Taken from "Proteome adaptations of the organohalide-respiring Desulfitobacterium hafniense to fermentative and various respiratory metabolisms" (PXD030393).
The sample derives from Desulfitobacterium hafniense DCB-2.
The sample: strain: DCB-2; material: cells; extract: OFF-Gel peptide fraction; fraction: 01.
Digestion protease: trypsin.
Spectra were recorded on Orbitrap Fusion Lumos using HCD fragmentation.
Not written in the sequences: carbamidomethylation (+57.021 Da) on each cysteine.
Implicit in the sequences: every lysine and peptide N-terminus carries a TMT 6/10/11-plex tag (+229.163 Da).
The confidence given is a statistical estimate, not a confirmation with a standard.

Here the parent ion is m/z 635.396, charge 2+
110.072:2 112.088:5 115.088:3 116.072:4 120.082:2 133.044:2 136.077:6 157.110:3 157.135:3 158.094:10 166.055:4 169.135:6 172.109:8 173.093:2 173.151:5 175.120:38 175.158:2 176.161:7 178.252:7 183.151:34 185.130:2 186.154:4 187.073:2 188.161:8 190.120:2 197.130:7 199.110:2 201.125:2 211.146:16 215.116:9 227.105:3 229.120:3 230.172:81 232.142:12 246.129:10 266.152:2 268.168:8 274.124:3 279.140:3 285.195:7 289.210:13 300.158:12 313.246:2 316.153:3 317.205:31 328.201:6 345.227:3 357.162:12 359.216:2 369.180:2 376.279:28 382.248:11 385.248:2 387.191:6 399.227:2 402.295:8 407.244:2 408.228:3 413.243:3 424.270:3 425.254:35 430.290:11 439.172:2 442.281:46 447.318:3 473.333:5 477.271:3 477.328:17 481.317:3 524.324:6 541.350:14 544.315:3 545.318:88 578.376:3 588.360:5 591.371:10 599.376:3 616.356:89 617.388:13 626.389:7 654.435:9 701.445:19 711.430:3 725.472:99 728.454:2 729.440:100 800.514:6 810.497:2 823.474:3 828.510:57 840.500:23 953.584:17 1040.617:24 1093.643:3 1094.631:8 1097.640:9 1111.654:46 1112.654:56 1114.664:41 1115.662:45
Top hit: SIDAIVPIGR
Match probability: 0.99
Modified residues: only the fixed ones; Molecular formula: C54[13C]4H101N14[15N]O16; Calculated mass: 1268.7655 Da; Intensity explained: 67%; Bond coverage: 9 of 9; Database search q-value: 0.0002; Source protein: ATP synthase subunit alpha (atpA, B8FZ36); Order not shown by the fragments: none
Fragment matches:
mz,ion
112.088,immonium R-NH3
157.110,y1-H2O
157.135,internal AI-CO
158.094,y1-NH3
169.135,internal VP-CO
175.120,y1
183.151,internal PI-CO
185.130,internal AI
187.073,internal DA
197.130,internal VP
201.125,internal ID-CO
211.146,internal PI
215.116,y2-NH3
229.120,internal ID
230.172,intact tag
232.142,y2
268.168,internal PIG
289.210,a1
300.158,internal IDA
317.205,b1
328.201,y3-NH3
345.227,y3
399.227,internal DAIV
402.295,a2
413.243,internal IDAI
424.270,y4-H2O
425.254,y4-NH3
430.290,b2
442.281,y4
524.324,y5-NH3
541.350,y5
545.318,b3
588.360,a4
616.356,b4
626.389,p-H2O++
654.435,y6
701.445,a5
711.430,b5-H2O
725.472,y7
729.440,b5
800.514,a6
810.497,b6-H2O
823.474,y8-NH3
828.510,b6
840.500,y8
953.584,y9